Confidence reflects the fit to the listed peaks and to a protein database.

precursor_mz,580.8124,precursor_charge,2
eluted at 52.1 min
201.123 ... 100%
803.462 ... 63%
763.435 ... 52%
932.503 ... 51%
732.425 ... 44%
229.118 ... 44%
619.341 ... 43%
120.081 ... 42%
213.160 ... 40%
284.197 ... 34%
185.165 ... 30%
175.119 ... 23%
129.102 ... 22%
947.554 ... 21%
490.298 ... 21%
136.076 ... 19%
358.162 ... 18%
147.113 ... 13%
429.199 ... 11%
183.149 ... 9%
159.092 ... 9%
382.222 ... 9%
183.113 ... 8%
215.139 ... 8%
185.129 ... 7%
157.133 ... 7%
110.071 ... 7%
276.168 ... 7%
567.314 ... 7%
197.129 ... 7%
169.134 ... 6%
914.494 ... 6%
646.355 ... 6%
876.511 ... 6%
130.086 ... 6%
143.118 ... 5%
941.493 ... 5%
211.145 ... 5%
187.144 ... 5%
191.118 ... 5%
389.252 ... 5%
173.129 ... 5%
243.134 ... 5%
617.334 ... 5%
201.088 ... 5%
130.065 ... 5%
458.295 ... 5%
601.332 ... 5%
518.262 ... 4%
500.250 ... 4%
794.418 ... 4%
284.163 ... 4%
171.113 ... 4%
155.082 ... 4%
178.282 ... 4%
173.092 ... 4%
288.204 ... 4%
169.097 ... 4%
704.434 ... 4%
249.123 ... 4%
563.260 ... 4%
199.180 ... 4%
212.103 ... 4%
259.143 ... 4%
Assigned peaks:
157.133  AL-CO internal
173.092  EA-CO internal
175.119  y1
185.129  AL internal
187.144  TL-CO internal
197.129  TL-H2O internal
201.088  EA internal
201.123  a2
215.139  TL internal
229.118  b2
243.134  LE internal
259.143  y2-NH3
276.168  y2
358.162  b3
389.252  y3
429.199  b4
490.298  y4
601.332  y5-H2O
619.341  y5
732.425  y6
803.462  y7
914.494  y8-H2O
932.503  y8
Match: DLEALETLTR
Reliability: very strong, 99%
Lower-ranked matches: none found
PTMs: none | Theoretical neutral mass: 1159.6085 Da | Precursor error: +1.5 ppm | Share of listed intensity explained: 53% | Bonds covered: 8 of 9 | Measured neutral mass: 1159.610 Da

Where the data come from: Cleavage enzyme: trypsin. MS used: Orbitrap Fusion Lumos.